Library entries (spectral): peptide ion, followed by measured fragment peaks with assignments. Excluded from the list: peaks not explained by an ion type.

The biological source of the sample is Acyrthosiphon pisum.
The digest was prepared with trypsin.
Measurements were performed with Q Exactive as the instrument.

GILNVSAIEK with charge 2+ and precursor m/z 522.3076
84.045, 4 imm. E-H2O
84.081, 9 imm. K-NH3
86.097, 100 imm. L/I
87.056, 4 imm. N
102.055, 5 imm. E
129.102, 11 y1-H2O
130.086, 4 y1-NH3
143.118, 69 a2
147.112, 8 y1
171.112, 23 b2
258.145, 8 y2-H2O
272.159, 2 int. SAI
276.154, 7 y2
283.139, 2 int. NVS-H2O
284.196, 3 b3
301.150, 1 int. NVS
327.202, 2 int. LNV
371.228, 1 y3-H2O
372.186, 3 int. NVSA
389.239, 5 y3
401.203, 2 int. SAIE
460.276, 4 y4
547.307, 14 y5
646.374, 11 y6
743.390, 2 y7-NH3
760.417, 14 y7
873.501, 7 y8
Assignment confidence: 99%